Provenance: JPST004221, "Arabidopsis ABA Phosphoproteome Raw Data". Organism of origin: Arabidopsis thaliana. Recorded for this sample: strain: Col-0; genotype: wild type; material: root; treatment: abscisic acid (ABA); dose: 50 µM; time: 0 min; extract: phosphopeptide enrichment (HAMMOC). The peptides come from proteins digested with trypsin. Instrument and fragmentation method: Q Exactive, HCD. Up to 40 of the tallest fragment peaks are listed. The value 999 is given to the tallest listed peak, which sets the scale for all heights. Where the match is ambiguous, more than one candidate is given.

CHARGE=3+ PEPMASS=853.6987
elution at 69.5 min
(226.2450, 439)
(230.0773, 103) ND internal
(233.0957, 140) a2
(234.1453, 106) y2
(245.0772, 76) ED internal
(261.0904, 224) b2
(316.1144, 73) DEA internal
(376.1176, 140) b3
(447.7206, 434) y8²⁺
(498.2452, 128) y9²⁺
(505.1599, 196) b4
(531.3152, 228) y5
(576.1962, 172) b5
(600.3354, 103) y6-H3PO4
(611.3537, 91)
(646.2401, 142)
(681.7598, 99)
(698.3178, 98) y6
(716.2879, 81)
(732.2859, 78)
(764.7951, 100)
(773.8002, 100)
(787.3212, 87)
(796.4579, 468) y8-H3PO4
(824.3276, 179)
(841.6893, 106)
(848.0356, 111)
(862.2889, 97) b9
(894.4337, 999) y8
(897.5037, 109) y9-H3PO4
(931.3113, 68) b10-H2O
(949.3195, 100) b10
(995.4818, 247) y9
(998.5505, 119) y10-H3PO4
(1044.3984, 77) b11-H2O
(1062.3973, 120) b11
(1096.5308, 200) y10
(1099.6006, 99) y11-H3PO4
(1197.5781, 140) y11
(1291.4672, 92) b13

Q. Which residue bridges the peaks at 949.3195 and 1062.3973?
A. Gap 113.0778: leucine or isoleucine (L/I), residue mass 113.0841.

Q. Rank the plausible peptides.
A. {"MEDEAGGGDSINDATTTPVS[+79.9663]PSLSK": "almost certain"}

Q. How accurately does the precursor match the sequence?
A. Theory gives m/z 853.6983; the error is then +0.4 ppm.

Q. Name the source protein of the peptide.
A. ABC transporter G family member 3 (ABCG3, Q9ZUU9), residues 61 to 85 (not unique: other genes encoding it, 2).

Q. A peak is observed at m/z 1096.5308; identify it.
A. m/z 1096.5308 is assigned as y10, that is, the last 10 residues (TTPVSPSLSK), charge 1+.